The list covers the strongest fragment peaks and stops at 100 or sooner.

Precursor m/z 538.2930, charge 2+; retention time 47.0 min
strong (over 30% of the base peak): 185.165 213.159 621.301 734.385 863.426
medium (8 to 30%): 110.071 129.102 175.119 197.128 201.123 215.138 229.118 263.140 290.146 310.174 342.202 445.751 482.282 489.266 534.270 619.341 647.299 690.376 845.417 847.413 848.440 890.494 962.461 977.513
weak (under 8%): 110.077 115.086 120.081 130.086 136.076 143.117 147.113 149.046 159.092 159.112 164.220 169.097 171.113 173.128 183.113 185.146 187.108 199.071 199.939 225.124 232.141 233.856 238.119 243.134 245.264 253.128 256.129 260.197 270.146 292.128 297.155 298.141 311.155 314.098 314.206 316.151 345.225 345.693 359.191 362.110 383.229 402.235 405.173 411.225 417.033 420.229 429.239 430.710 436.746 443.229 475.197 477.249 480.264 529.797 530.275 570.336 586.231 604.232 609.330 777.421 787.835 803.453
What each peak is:
863.426 → y8
185.165 → a2
621.301 → y6
213.159 → b2
734.385 → y7
342.202 → b3
534.270 → y5
229.118 → int. VE
201.123 → int. LS
845.417 → y8-H2O
129.102 → y1-H2O
215.138 → int. EL-CO
477.249 → y4
173.128 → int. LS-CO
147.113 → y1
225.124 → int. EL-H2O
311.155 → y6++
420.229 → y3
260.197 → y2
362.110 → int. SGGC[+57.0215]
243.134 → int. EL
183.113 → int. LS-H2O
130.086 → y1-NH3
314.206 → a3
ID: LVELSGGC[+57.0215]IK (99%)
Molecular formula: C46H82N12O15S | Mass error: -2.7 ppm | Backbone bonds with an ion: 8 of 9 | Protein's organism: Homo sapiens | Measured neutral mass: 1074.571 Da

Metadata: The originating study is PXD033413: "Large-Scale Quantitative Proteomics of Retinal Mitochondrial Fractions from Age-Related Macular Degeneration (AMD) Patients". The biological material was derived from Homo sapiens. Sample conditions: material: retinal pigment epithelium, organelle-enriched fraction; clinical group: early AMD (Minnesota Grading System stage 2). The digest was prepared with trypsin. Run on Orbitrap Fusion Lumos.